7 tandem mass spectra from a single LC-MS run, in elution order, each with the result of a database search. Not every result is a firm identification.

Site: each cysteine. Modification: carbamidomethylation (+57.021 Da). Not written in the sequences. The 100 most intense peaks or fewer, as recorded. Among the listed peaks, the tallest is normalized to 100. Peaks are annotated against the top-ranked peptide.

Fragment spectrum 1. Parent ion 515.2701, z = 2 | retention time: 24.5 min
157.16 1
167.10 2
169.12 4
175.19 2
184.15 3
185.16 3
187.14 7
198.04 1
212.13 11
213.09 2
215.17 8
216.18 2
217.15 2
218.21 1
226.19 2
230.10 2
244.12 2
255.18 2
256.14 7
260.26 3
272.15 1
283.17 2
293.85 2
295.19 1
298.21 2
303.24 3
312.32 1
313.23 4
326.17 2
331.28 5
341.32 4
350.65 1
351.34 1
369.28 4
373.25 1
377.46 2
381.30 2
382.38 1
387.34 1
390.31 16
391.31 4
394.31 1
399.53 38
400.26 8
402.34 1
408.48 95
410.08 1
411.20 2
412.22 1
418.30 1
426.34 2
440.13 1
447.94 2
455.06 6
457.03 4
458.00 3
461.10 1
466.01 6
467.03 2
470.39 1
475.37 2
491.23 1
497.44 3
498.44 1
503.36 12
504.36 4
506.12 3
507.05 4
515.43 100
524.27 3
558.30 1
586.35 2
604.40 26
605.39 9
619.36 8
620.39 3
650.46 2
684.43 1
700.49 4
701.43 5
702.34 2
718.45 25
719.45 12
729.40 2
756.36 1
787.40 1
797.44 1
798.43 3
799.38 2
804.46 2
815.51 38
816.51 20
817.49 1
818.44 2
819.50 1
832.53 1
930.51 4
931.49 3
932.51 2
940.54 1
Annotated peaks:
mz,ion
175.19,y1 +R
303.24,y2 +Q
390.31,y3 +S
503.36,y4 +L
604.40,y5 +T
718.45,y6 +N
815.51,y7 +P
408.48,y7 2+
930.51,y8 +D
215.17,b2 +VD
586.35,y5-H2O
700.49,y6-H2O
701.43,y6-NH3
798.43,y7-NH3
399.53,y7-H2O 2+
187.14,a2
391.31,y3 isotope
504.36,y4 isotope
605.39,y5 isotope
702.34,y6-NH3 isotope
719.45,y6 isotope
799.38,y7-NH3 isotope
816.51,y7 isotope
931.49,y8 isotope
Proposed peptide: VDPNTLSQR
Posterior probability: 0.99
Runners-up: none
Mass error: +0.6 ppm
Share of listed intensity explained: 55%
Bonds covered: 8 of 8
Order taken from the database: none

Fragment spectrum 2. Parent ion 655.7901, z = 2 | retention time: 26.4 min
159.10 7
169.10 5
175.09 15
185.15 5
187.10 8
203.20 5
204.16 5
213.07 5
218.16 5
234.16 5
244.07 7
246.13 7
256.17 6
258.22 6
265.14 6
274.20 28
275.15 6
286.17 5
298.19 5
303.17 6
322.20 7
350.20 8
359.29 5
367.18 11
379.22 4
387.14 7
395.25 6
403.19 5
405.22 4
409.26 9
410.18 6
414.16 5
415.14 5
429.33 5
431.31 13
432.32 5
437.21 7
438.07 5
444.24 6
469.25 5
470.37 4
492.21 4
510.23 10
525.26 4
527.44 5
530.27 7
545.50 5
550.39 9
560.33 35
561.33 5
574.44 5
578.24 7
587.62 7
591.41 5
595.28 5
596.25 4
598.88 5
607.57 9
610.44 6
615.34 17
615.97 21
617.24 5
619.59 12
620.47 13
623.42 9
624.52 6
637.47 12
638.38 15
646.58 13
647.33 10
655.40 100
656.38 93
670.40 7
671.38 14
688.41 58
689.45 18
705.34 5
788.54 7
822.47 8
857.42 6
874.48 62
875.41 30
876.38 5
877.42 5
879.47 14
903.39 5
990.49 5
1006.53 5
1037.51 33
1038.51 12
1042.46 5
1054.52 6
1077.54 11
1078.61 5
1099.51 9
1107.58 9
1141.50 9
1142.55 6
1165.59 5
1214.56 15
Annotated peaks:
mz,ion
175.09,y1 +R
303.17,y2 +Q
431.31,y3 +Q
560.33,y4 +E
688.41,y5 +Q
874.48,y6 +W
1037.51,y7 +Y
274.20,b3 +SGE
437.21,b4 +Y
623.42,b5 +W
286.17,y2-NH3
670.40,y5-H2O
671.38,y5-NH3
857.42,y6-NH3
256.17,b3-H2O
990.49,b8-H2O
246.13,a3
409.26,a4
595.28,a5
159.10,immonium W
432.32,y3 isotope
561.33,y4 isotope
689.45,y5 isotope
875.41,y6 isotope
1038.51,y7 isotope
Proposed peptide: SGEYWQEQQR
Posterior probability: 0.98
Runners-up: none
Mass error: -2.3 ppm
Share of listed intensity explained: 36%
Bonds covered: 7 of 9
Order taken from the database: S1-E3

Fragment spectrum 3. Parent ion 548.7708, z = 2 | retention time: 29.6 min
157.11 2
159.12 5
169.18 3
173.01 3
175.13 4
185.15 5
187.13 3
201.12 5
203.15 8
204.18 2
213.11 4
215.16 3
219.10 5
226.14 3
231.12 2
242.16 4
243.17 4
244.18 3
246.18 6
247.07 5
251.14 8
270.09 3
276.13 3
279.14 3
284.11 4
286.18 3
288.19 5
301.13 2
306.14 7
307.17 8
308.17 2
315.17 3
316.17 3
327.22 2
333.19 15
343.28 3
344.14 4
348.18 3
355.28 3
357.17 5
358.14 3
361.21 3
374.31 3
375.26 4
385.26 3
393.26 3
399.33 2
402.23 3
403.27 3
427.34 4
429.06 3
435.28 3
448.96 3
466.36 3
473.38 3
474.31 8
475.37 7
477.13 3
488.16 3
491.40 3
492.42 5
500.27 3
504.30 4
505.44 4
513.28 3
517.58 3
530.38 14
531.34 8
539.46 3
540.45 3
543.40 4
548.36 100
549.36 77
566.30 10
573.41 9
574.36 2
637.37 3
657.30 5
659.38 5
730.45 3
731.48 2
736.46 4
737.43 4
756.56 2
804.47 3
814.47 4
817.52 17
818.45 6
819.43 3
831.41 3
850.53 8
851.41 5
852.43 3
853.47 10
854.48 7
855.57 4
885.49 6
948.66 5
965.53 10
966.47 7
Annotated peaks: none
Proposed peptide: none found

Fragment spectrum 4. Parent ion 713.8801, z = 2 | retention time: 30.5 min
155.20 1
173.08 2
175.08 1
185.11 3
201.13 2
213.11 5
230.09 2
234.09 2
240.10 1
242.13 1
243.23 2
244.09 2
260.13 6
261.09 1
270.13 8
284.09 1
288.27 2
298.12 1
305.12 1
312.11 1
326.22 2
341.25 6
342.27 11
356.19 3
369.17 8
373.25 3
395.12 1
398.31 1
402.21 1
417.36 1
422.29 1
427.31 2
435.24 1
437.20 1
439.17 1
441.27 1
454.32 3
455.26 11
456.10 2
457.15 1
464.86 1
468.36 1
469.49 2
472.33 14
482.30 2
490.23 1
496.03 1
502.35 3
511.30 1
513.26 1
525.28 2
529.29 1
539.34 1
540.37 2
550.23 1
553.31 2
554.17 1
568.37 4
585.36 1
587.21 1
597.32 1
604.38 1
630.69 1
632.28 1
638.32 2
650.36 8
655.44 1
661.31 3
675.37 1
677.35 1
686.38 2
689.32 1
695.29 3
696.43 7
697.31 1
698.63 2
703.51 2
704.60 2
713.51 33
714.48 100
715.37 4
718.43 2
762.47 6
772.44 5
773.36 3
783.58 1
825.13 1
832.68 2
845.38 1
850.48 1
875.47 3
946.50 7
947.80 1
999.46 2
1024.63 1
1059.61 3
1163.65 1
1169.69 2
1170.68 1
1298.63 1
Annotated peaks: none
Proposed peptide: not identified

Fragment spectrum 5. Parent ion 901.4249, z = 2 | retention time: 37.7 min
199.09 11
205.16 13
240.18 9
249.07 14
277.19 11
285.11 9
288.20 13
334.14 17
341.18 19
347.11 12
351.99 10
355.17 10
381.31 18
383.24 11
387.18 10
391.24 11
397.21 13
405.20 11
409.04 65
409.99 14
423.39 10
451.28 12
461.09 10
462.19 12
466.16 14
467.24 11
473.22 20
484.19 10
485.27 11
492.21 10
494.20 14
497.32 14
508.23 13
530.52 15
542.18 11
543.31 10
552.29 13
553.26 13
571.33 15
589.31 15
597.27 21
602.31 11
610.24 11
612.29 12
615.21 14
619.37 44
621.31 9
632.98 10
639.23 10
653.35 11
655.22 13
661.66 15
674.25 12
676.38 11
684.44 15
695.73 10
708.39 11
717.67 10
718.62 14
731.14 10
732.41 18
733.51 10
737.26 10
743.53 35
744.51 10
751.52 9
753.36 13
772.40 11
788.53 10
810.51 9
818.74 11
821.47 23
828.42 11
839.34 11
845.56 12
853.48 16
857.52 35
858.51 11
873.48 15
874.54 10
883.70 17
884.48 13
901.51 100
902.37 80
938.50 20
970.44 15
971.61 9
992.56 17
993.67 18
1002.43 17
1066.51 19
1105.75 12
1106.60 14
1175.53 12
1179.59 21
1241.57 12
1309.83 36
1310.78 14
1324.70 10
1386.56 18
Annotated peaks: none
Proposed peptide: none found

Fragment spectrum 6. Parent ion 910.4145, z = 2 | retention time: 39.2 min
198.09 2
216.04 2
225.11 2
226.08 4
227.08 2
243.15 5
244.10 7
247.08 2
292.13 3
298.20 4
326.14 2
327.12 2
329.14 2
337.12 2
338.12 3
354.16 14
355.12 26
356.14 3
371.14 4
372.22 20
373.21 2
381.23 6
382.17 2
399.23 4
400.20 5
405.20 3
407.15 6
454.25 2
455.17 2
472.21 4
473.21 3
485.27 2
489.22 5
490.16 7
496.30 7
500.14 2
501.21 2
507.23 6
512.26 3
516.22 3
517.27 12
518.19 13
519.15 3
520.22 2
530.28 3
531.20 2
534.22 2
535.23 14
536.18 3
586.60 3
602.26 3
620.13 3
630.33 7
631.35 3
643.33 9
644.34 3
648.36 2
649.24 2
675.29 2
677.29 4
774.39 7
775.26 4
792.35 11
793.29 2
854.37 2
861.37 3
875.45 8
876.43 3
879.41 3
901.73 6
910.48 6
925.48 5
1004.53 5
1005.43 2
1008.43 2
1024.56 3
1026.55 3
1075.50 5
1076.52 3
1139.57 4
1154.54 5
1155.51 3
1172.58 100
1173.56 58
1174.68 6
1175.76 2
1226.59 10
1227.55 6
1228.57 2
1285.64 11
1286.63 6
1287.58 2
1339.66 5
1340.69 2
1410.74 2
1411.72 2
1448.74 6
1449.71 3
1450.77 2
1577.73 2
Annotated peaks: none
Proposed peptide: unknown

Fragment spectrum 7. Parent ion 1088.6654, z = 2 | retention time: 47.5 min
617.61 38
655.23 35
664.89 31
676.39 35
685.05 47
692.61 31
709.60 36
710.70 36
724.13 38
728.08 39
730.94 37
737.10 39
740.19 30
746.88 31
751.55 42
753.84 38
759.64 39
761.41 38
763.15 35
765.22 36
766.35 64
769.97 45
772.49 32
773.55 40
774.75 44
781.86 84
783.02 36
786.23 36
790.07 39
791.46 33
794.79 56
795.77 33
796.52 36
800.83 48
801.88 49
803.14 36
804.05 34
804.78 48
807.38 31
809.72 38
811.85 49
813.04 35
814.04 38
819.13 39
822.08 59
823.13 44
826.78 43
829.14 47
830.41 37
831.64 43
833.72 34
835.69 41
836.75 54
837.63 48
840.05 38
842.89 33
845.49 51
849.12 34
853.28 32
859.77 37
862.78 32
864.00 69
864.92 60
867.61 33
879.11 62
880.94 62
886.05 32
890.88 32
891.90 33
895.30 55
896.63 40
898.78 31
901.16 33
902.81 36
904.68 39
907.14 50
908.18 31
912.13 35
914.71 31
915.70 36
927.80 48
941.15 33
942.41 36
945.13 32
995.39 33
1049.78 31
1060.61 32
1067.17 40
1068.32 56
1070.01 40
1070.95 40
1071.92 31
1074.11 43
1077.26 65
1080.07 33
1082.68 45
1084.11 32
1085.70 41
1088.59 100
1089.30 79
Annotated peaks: none
Proposed peptide: unknown

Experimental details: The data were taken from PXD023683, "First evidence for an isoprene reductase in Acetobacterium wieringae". Sample conditions: organism: enrichment culture (Acetobacterium wieringae and Comamonas sp.); material: cells; medium: H2/bicarbonate minimal medium; treatment: isoprene; time: 10 days. The enzyme used for digestion was trypsin. Instrument used: Orbitrap Fusion Lumos. Fragmentation used: HCD. Fragments were measured at unit resolution, so match them within 0.5 m/z.